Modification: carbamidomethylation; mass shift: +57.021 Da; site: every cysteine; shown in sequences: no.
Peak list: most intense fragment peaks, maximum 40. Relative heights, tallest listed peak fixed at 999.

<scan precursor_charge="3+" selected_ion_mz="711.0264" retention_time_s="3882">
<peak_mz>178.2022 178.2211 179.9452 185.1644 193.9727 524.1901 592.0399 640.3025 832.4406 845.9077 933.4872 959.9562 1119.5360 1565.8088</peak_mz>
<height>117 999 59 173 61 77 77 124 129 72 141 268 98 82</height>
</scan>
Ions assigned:
832.4406	y(6)+
933.4872	y(7)+
845.9077	y(15)++
959.9562	y(17)++
640.3025	y(17)+++
185.1644	a(2)+
ID: VLPMNTGVEAGETACK(+114.04)LAR, good
PTMs: a diglycine remnant of ubiquitin on K16
Formula: C88H151N27O30S2
Mass error: +0.6 ppm
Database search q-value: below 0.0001
Protein: Ornithine aminotransferase, mitochondrial (OAT, P04181)
Order not fixed by the main ion series: V1-L2, P3-M4, N5-E12, A14-R19

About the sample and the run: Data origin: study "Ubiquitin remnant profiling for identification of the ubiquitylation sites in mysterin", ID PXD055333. The sample comes from Homo sapiens. Sample conditions: strain: HEK293T; material: cells; extract: K-ε-GG ubiquitin remnant peptide enrichment. Digestion of the proteins employed trypsin. Tandem mass spectra were obtained on Orbitrap Fusion Lumos by means of HCD fragmentation.